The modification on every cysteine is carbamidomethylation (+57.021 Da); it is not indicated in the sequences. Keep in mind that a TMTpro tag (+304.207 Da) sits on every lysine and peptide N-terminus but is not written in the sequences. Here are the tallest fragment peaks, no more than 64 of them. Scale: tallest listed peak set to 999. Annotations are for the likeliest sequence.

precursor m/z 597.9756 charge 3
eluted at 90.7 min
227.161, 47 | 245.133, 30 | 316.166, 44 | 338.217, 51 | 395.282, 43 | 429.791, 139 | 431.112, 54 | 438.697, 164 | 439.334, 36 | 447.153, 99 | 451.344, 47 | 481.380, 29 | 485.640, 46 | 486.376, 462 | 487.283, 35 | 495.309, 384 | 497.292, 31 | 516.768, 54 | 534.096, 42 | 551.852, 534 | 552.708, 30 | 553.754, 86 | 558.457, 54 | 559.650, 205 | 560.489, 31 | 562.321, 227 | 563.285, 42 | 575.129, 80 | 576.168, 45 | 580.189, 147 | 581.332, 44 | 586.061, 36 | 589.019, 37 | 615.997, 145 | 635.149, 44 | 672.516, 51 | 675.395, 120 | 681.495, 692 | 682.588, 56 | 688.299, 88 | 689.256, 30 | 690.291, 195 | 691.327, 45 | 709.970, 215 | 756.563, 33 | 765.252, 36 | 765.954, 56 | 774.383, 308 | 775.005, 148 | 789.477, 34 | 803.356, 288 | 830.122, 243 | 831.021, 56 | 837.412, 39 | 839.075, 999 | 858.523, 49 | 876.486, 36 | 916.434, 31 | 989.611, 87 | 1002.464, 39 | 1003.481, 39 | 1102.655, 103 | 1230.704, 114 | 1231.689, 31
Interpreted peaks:
m/z 803.356: y7
m/z 562.321: b3
m/z 690.291: y6
m/z 675.395: b4
m/z 1230.704: b9
m/z 1102.655: b8
m/z 1003.481: y9
m/z 876.486: b6
m/z 1231.689: b9+i
m/z 916.434: y8
Candidate: DAAINSLLQMGEEP - 90%
Modifications: only the fixed ones
Molecular formula: C70[13C]7H127N17[15N]2O27S
Mass error: +0.3 ppm
Explained intensity: 15%
Source protein: Toll-interacting protein (TOLLIP, Q9H0E2)
Species: Homo sapiens
Measured neutral mass: 1790.905 Da
Stretches of unproven order: D1-A3, M10-P14

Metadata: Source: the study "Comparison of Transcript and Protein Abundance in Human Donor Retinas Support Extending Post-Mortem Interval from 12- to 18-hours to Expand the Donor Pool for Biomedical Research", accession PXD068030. Taxon: Homo sapiens. Proteins were cut into peptides with trypsin. The instrument in this experiment was Orbitrap Eclipse; ions were fragmented by CID.